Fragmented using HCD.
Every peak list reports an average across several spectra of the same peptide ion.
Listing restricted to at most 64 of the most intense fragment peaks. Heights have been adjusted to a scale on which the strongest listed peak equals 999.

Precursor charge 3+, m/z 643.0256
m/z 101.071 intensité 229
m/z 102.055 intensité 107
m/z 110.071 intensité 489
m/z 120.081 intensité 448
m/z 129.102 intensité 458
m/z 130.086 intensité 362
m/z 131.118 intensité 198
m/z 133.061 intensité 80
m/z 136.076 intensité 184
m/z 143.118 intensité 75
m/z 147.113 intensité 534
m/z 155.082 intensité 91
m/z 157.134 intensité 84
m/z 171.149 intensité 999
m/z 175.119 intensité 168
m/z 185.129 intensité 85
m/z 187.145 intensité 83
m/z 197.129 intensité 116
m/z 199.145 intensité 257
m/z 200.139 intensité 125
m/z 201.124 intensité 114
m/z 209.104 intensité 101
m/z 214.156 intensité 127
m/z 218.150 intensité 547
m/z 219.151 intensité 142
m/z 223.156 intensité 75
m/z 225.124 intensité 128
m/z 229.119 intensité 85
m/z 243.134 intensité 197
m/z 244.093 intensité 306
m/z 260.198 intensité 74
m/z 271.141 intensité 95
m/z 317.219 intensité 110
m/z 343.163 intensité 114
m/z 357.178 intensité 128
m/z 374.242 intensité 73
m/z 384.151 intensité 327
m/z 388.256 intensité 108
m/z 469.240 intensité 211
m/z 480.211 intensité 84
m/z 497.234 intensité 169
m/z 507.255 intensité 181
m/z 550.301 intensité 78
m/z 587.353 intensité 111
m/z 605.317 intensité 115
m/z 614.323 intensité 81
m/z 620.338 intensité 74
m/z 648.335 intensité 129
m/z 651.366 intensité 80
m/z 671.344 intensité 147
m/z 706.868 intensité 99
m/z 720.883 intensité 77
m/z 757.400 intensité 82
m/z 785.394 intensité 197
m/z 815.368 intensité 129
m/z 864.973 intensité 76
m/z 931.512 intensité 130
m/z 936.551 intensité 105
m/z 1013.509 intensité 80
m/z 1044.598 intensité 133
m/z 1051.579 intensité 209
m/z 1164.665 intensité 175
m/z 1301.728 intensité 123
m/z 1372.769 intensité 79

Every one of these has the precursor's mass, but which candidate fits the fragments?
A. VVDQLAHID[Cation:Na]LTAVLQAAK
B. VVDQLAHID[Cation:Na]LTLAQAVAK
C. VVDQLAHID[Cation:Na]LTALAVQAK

Option B, VVDQLAHID[Cation:Na]LTLAQAVAK. Ion matches (b and y): 12 for A, 15 for B and 12 for C.

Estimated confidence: 0.99
Interpreted peaks: 171.15 a2, 218.15 y2, 147.11 y1, 110.07 imm. H, 129.10 y1-H2O, 130.09 y1-NH3, 244.09 internal-DQ, 199.15 b2, 101.07 imm. Q, 1051.58 y10, 507.26 b9²⁺, 1164.67 y11, 219.15 y2+i, 357.18 internal-DQL, 200.14 y2-H2O, 1301.73 y12, 605.32 b11-H2O²⁺, 343.16 internal-VDQ, 201.12 y2-NH3, 587.35 y6, 317.22 y3, 388.26 y4, 209.10 internal-AH, 271.14 internal-AQA, 185.13 internal-LA, 157.13 internal-LA-CO, 614.32 b11²⁺, 651.37 y12²⁺, 1013.51 b9, 1372.77 y13, 864.97 y16²⁺